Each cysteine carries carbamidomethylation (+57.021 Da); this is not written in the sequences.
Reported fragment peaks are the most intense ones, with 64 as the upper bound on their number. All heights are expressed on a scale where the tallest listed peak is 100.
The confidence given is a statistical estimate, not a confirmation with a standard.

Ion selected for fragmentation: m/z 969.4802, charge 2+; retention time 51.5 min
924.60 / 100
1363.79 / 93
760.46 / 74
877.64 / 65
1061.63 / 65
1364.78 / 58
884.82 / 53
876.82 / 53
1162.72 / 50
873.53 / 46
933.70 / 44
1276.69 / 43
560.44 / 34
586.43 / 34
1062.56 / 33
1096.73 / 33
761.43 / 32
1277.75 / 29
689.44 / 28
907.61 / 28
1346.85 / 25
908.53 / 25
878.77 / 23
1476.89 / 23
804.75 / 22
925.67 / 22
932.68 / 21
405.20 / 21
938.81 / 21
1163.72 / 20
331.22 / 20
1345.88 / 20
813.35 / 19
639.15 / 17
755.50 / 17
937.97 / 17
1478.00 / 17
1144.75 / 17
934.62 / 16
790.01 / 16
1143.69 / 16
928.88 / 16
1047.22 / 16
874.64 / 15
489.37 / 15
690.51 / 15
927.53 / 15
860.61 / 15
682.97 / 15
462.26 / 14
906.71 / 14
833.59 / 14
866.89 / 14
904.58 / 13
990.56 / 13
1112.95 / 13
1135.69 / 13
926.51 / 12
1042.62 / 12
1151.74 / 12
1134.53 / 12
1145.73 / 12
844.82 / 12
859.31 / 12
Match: AVCMLSNTTSIAEAWKR (0.99)
Molecular formula: C82H136N24O26S2
Precursor error: -2.1 ppm
Bond coverage: 12 of 16
Protein: Tubulin alpha-1 chain (TUB1, P09733)
Species: Saccharomyces cerevisiae
Residues whose order the peaks leave open: A1-V2, T9-S10, W15-R17
Ion assignments: 489.37 y3; 560.44 y4; 689.44 y5; 760.46 y6; 873.53 y7; 1061.63 y9; 1162.72 y10; 1276.69 y11; 639.15 y11++; 1363.79 y12; 1476.89 y13; 804.75 y14++; 884.82 y15++; 331.22 b3; 462.26 b4; 690.51 y5 13C; 761.43 y6 13C; 874.64 y7 13C; 1062.56 y9 13C; 1163.72 y10 13C; 1277.75 y11 13C; 1364.78 y12 13C; 1478.00 y13 13C

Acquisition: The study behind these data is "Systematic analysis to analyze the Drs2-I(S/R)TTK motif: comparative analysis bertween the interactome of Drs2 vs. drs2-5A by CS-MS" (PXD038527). This one is from Saccharomyces cerevisiae. Digestion enzyme: trypsin. MS instrument: LTQ Orbitrap Velos | fragmentation: CID. Fragments were measured at unit resolution, so match them within 0.5 m/z.